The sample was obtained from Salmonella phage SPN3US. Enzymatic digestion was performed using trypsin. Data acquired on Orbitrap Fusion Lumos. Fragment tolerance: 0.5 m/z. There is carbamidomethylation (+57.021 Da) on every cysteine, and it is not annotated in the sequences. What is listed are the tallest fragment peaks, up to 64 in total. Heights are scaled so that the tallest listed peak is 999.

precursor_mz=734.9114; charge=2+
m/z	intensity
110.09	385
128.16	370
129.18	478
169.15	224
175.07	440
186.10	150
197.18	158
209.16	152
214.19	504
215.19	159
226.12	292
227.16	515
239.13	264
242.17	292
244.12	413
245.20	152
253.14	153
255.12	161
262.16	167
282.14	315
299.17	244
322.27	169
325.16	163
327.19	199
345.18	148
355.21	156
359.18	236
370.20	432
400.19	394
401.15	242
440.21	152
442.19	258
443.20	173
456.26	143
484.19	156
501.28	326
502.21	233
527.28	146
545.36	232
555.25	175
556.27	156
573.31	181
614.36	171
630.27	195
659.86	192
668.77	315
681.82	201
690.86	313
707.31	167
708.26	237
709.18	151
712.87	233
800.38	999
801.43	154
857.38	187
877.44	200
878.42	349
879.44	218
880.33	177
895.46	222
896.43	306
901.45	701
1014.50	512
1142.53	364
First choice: GGVIQLTPQTEAVR, confident
PTMs: none | Chemical formula: C63H109N19O21 | Calculated mass: 1467.8045 Da | Explained intensity: 28% | Cleavages seen: 7 of 13 | Stretches of unproven order: G1-V3, P8-E11, A12-V13
Peak identities: y1 175.07, a3 186.10, b3 214.19, a4 299.17, b4 327.19, y3 345.18, y4-18 456.26, y7 800.38, y7 isotope 801.43, b9-17 877.44, y8 901.45, y9 1014.50, y10 1142.53